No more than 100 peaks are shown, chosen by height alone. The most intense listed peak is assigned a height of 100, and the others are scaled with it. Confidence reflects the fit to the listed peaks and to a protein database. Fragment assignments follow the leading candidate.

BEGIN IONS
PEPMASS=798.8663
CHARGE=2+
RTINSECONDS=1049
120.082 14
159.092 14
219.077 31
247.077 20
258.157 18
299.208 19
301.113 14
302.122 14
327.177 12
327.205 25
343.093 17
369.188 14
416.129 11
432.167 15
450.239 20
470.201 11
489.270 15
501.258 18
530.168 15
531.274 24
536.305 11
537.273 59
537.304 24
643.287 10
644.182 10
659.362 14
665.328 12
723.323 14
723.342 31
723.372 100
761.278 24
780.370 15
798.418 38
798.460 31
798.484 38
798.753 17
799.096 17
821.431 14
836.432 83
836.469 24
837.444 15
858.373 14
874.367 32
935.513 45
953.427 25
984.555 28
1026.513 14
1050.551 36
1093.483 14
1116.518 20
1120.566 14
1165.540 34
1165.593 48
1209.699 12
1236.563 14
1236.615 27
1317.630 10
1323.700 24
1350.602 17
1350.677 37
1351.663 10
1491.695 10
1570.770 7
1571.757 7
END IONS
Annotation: 450.24 y3 +FQR | 537.27 y4 +S | 723.37 y5 +W | 836.43 y6 +L | 935.51 y7 +V | 1050.55 y8 +D | 1236.62 y10 +AD | 247.08 b2 +DM | 761.28 b7 | 874.37 b8 +L | 219.08 a2 | 301.11 internal-NAD | 120.08 Imm-F | 159.09 Imm-W
Shortlist: {"DMNADDVLWSFQR": "99%"}
Modifications: none
Monoisotopic mass: 1595.7038 Da
Intensity explained: 36%
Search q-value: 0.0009
Neutral mass: 1595.718 Da

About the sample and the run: Organism: Pseudomonas syringae. Proteins were proteolysed with trypsin. Instrument | TripleTOF 5600.